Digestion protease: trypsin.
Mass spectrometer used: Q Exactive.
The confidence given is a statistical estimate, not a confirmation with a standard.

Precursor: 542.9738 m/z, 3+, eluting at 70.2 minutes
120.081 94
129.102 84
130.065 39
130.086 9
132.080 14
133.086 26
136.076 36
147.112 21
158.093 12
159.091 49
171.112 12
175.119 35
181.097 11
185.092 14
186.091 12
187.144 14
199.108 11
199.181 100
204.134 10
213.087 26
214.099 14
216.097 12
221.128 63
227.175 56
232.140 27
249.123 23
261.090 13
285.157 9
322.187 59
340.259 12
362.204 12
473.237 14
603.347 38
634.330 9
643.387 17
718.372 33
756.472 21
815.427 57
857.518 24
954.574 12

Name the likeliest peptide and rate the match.
LLLLTNGSPDLQNTK
Confidence: confident
Could also be: -

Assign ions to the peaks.
- y1-H2O, 129.102
- y1-NH3, 130.086
- y1, 147.112
- a2, 199.181
- b2, 227.175
- b3, 340.259
- y3, 362.204
- y4-NH3, 473.237
- y5, 603.347
- y6, 718.372
- y7, 815.427